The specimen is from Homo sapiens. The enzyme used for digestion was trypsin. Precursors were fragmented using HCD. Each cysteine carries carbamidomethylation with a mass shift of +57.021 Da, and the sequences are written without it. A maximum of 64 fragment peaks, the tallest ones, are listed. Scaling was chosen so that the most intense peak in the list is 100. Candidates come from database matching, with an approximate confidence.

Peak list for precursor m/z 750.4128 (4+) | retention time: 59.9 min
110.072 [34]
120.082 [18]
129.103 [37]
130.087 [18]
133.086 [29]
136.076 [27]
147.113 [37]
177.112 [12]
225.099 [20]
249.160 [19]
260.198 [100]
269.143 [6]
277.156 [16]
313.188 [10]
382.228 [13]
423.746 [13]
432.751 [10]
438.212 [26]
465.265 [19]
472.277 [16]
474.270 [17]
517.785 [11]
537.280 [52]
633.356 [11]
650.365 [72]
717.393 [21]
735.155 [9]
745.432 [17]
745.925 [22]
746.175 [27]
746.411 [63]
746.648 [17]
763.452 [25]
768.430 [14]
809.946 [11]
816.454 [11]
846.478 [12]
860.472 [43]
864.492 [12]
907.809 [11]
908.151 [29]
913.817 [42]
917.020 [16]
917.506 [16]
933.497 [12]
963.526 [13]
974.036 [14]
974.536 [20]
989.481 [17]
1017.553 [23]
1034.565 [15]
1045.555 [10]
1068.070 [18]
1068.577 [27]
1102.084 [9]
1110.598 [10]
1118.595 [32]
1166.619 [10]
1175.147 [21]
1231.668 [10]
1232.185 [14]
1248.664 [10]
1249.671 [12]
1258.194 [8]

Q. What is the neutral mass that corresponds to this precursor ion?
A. The calculation (m/z − 1.00728) × 4 returns 2997.622 Da.

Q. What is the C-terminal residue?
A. K (lysine).

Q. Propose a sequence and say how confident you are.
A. HSNVVILTTSNITEKIDVAFVDRADIK
Reliability: 99%
Other contenders: none

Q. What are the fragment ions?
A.
147.113,y1
260.198,y2
717.393,y6
816.454,y7
963.526,y8
1034.565,y9
517.785,y9++
1248.664,y11
745.432,y13++
809.946,y14++
860.472,y15++
917.020,y16++
974.036,y17++
1017.553,y18++
1068.070,y19++
1118.595,y20++
1175.147,y21++
1231.668,y22++
225.099,b2
438.212,b4
537.280,b5
269.143,b5++
650.365,b6
763.452,b7
382.228,b7++
864.492,b8
432.751,b8++
1166.619,b11
933.497,b17++
913.817,b25+++
129.103,y1-H2O
130.087,y1-NH3
746.411,b7-NH3
846.478,b8-H2O
423.746,b8-H2O++
474.270,b9-H2O++
974.536,b18-NH3++
313.188,NVV internal
472.277,ITEK internal
110.072,imm H
120.082,imm F
1068.577,y19++ isotope
1249.671,y11 isotope

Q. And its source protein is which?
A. Pachytene checkpoint protein 2 homolog (TRIP13, Q15645), residues 290 to 316.

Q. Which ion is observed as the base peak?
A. The annotation at m/z 260.198 is y2, which stands for the last 2 residues (IK), charge 1+.